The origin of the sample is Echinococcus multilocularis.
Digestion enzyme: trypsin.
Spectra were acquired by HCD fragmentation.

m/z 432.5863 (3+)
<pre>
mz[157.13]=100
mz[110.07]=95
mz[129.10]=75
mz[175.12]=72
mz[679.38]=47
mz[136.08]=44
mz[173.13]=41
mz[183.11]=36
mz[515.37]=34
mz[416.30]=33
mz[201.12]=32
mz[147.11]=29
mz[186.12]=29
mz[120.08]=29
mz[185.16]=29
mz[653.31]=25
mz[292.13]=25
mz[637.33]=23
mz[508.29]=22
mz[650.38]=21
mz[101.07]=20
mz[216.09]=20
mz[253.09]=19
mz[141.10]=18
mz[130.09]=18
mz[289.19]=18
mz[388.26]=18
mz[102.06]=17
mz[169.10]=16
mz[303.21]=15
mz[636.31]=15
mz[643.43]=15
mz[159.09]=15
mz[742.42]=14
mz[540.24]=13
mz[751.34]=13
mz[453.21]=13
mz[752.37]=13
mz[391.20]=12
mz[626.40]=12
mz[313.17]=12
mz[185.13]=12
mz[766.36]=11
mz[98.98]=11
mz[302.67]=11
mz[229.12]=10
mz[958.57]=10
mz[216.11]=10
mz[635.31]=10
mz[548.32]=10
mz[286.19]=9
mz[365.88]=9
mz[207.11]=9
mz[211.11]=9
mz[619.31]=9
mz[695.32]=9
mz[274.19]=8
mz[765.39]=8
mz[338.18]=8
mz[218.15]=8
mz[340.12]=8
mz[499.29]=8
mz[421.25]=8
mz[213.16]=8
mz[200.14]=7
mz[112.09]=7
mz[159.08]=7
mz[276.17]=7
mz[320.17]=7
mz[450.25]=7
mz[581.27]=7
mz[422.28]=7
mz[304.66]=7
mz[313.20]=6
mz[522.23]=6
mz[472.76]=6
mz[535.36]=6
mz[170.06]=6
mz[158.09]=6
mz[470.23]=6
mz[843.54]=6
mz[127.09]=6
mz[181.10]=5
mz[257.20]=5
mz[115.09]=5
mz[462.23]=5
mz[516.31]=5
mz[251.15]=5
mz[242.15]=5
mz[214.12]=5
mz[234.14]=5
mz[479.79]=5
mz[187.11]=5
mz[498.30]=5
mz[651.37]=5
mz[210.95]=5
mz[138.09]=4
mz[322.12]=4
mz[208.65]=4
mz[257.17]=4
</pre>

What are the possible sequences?
SLHDSLQVIKR
P(correct): 99%

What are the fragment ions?
H immonium 110.07 | y1 175.12 | a2 173.13 | b2-H2O 183.11 | y4 515.37 | y3 416.30 | b2 201.12 | Q immonium 101.07 | y2 303.21 | y5 643.43 | b5 540.24 | b4 453.21 | b7++ 391.20 | y5-NH3 626.40 | y8 958.57 | b6-H2O 635.31 | y9++ 548.32 | y2-NH3 286.19 | y9+++ 365.88 | b3 338.18 | int HDS 340.12 | y3-NH3++ 200.14 | R-NH3 immonium 112.09 | b3-H2O 320.17 | y7++ 422.28 | b5-H2O 522.23 | y1-NH3 158.09 | y7 843.54 | y8++ 479.79 | int HDS-H2O 322.12 | y3++ 208.65